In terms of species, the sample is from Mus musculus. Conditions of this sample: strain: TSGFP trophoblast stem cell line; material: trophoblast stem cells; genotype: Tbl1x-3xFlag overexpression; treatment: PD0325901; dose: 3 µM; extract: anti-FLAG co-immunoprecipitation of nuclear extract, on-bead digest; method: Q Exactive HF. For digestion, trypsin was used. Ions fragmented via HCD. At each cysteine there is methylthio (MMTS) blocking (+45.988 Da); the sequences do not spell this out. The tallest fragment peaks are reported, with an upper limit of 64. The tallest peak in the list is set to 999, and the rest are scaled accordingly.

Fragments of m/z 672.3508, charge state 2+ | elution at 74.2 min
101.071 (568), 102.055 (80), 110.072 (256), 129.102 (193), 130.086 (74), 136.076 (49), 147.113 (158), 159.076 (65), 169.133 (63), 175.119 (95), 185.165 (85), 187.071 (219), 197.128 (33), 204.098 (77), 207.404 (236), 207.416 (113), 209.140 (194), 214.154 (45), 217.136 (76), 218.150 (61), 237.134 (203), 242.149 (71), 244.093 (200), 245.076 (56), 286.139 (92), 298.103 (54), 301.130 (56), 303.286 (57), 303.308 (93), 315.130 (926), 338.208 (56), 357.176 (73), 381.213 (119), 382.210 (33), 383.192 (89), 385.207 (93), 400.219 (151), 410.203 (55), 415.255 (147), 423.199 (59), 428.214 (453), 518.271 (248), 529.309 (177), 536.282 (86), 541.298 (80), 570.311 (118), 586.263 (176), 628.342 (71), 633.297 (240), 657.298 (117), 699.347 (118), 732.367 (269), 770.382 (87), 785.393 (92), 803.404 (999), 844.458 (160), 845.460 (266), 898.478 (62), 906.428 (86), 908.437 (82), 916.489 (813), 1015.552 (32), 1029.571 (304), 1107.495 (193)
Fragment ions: y1 +K at 147.113, y2 +A at 218.150, y3 +Y at 381.213, y4 +H at 518.271, y5 +D at 633.297, y6 +V at 732.367, y7 +A at 803.404, y8 +I at 916.489, y9 +L at 1029.571, b2 +AD at 187.071, b3 +Q at 315.130, b4 +L at 428.214, b5 +I at 541.298, y1-H2O at 129.102, y1-NH3 at 130.086, y7-H2O at 785.393, y8-H2O at 898.478, y10-H2O^2+ at 570.311, b3-NH3 at 298.103, b4-H2O at 410.203, a2 at 159.076, a4 at 400.219, int. QL-CO at 214.154, int. QL at 242.149, int. DQ at 244.093, int. AVD at 286.139, int. HY at 301.130, int. DQL at 357.176, int. AVDH at 423.199, imm Q at 101.071, imm H at 110.072, imm Y at 136.076
Peptide matches:
1) ADQLIAVDHYAK | 0.99
Theoretical neutral mass: 1342.6881 Da
Precursor error: -0.8 ppm
Intensity explained: 67%
Bond coverage: 10 of 11
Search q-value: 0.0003
From protein: Spectrin alpha chain, non-erythrocytic 1 (Sptan1, P16546)
Protein's organism: Mus musculus
Observed mass: 1342.687 Da
Order not shown by the fragments: A1-D2